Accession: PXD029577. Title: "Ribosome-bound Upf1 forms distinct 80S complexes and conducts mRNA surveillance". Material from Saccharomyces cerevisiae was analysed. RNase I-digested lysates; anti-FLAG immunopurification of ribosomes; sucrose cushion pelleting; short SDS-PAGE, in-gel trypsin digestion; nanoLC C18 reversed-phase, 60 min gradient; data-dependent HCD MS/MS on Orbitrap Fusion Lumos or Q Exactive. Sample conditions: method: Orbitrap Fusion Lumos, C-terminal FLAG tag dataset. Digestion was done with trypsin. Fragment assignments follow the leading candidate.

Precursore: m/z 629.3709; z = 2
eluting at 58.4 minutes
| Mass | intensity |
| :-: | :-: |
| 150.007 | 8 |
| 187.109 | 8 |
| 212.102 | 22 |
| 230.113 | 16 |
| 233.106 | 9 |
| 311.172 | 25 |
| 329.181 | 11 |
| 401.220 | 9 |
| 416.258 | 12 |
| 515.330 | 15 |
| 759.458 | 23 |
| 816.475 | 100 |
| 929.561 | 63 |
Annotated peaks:
- y_4, 416.258
- y_5, 515.330
- y_7, 759.458
- y_8, 816.475
- y_9, 929.561
- b_3, 230.113
- b_4, 329.181
- b_3-H2O, 212.102
- b_4-H2O, 311.172
- internal-SV, 187.109
- internal-VIGM, 401.220
Interpretation: AASVIGMLVALGR 99%
Chemical formula: C55H100N16O15S
Calculated monoisotopic mass: 1256.7275 Da
Backbone bonds with an ion: 6 of 12
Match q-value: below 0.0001